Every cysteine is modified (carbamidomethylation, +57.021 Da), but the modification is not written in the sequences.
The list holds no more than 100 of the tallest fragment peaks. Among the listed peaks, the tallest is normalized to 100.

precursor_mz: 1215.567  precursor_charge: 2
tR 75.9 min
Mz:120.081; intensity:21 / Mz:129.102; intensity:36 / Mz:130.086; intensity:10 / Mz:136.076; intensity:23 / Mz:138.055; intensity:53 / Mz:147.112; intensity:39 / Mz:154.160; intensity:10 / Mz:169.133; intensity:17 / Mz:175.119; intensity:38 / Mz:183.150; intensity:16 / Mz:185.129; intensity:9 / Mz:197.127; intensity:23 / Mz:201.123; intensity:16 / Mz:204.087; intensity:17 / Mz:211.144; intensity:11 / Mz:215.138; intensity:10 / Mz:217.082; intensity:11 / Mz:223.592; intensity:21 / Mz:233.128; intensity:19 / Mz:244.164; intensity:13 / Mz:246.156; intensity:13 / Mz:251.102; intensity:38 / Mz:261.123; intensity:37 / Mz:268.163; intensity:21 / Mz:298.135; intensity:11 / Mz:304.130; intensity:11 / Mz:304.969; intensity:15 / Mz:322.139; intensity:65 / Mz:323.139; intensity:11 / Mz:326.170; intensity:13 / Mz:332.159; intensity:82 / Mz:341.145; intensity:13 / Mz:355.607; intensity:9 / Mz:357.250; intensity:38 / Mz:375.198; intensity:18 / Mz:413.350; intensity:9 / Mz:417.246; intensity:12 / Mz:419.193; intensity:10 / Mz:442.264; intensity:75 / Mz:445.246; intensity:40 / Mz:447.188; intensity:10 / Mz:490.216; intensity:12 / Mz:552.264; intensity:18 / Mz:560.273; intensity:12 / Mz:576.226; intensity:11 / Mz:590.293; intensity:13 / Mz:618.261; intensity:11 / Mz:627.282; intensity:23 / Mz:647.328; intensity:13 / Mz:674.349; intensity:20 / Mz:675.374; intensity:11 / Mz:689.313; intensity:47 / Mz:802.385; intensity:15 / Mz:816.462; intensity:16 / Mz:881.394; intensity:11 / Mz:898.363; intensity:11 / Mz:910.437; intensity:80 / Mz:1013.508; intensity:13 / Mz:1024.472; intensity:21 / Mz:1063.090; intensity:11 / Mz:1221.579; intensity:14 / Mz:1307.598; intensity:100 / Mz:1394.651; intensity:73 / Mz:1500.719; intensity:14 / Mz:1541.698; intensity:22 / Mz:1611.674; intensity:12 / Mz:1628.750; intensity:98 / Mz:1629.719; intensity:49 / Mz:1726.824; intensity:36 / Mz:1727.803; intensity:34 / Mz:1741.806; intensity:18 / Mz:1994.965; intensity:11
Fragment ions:
175.119: y_1 +R
246.156: y_2 +A
375.198: y_3 +E
490.216: y_4 +D
627.282: y_5 +H
910.437: y_8 +PSV
1024.472: y_9 +N
1307.598: y_11 +PW
1394.651: y_12 +S
1541.698: y_13 +F
1628.750: y_14 +S
1741.806: y_15 +I
689.313: b_6
802.385: b_7 +I
215.138: a_2
304.130: internal SFS-H2O
322.139: internal SFS
332.159: internal PYA
419.193: internal SFSP
445.246: internal PYAI
447.188: internal DPYA
120.081: immonium F
136.076: immonium Y
ID: IEDPYAISFSPWNPSVHDEAR (confidence 0.99)
Mods: none
Monoisotopic mass: 2429.1288 Da
Intensity explained: 47%
Bonds covered: 12 of 20
Residues whose order the peaks leave open: I1-A6, P11-W12, P14-V16

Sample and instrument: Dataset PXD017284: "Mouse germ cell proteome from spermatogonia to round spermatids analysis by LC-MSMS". organism=Mus musculus. Conditions of this sample: material: male germ cells; fraction: fraction 2. Digested with trypsin. Tandem mass spectra were obtained on Q Exactive HF by means of HCD fragmentation.